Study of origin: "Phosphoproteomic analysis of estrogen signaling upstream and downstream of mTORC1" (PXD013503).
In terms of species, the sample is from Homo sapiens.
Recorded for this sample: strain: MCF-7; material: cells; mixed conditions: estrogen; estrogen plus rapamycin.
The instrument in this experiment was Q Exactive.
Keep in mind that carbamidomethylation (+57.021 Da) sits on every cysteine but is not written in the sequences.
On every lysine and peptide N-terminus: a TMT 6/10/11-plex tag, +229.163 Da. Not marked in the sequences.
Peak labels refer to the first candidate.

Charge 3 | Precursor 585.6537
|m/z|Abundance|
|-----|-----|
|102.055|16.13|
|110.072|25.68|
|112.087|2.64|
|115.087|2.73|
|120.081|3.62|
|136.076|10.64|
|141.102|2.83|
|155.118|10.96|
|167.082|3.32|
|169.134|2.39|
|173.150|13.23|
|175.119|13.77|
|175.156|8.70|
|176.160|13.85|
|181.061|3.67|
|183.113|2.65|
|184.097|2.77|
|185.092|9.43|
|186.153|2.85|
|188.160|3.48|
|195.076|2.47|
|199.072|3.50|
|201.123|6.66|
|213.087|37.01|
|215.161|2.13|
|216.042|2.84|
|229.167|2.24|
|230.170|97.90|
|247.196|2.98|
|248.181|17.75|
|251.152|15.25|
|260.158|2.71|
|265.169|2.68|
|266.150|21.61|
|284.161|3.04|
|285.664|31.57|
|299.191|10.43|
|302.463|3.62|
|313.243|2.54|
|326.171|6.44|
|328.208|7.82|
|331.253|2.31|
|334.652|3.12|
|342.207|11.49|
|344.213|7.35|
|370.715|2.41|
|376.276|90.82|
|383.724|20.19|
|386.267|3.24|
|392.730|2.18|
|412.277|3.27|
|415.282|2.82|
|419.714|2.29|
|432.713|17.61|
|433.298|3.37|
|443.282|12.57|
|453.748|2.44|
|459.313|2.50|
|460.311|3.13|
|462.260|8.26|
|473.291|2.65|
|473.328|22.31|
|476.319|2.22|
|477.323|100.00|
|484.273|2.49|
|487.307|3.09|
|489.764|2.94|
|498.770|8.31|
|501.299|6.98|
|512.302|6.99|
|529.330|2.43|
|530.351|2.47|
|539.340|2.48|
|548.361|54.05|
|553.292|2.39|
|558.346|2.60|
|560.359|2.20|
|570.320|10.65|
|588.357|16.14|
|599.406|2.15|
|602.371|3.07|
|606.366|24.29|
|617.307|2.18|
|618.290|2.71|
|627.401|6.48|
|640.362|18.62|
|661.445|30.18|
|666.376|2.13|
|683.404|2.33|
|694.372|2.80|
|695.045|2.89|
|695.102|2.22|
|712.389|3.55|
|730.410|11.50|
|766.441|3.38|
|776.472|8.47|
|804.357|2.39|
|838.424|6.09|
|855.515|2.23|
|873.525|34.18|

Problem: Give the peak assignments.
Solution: {"imm(R-NH3)": 112.087, "PD-CO internal": 185.092, "PD internal": 213.087, "whole tag": 230.170, "b2^2": 251.152, "b3-H3PO4^2": 285.664, "PDI internal": 326.171, "b3^2": 334.652, "b4-H3PO4^2": 342.207, "y1": 376.276, "b5-H3PO4^2": 392.730, "b5-H2O^2": 432.713, "y2-H2O": 459.313, "y2": 477.323, "b2-NH3": 484.273, "b7-H3PO4^2": 498.770, "b2": 501.299, "y3-H2O": 530.351, "y3": 548.361, "b3-H3PO4": 570.320, "y4": 661.445, "b4-H3PO4": 683.404, "y5": 776.472, "y6-H2O": 855.515, "y6": 873.525}

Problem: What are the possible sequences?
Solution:
* RDS(ph)ITPDIATK, probability 98%

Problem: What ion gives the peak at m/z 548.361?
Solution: Ion y3 is the peak at m/z 548.361: the last 3 residues (ATK), charge 1+.